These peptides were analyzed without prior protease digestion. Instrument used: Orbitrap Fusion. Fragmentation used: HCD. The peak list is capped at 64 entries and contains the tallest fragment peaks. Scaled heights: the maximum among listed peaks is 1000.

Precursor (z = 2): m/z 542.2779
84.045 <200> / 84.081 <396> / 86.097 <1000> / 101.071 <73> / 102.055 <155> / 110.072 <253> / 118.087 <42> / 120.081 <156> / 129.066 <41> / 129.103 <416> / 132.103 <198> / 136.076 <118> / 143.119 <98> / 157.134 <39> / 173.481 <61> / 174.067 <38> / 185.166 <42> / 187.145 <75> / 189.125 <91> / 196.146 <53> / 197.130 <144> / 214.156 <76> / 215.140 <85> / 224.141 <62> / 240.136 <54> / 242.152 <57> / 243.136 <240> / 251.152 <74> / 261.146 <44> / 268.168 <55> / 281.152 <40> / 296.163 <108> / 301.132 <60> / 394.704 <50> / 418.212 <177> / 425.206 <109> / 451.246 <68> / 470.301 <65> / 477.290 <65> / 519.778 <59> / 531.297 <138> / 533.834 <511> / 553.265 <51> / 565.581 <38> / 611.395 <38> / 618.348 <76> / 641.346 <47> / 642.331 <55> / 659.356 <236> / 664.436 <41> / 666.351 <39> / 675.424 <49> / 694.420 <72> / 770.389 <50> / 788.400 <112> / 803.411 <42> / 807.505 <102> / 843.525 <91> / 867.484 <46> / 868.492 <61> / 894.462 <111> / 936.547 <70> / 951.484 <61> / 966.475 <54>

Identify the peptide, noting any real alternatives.
[Gln->pyro-Glu]-QALEQLHYV
Estimated confidence: 99%
Could also be: -

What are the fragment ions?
{"Imm-L/I": 86.097, "Imm-H": 110.072, "int LE": 243.136, "y(5)": 659.356, "a(1)": 84.045, "y(3)": 418.212, "Imm-E": 102.055, "y(4)": 531.297, "Imm-Y": 136.076, "y(6)": 788.400, "b(4)": 425.206, "b(3)": 296.163, "int LE-CO": 215.140, "int QL-CO": 214.156, "int LH": 251.152, "Imm-Q": 101.071, "y(7)^2": 451.246, "int HY": 301.132, "int QL": 242.152, "a(3)": 268.168, "y(5)-NH3": 642.331, "b(8)": 966.475, "b(5)": 553.265, "y(6)-H2O": 770.389, "y(6)^2": 394.704, "b(7)": 803.411, "y(1)": 118.087, "y(2)": 281.152, "b(6)": 666.351}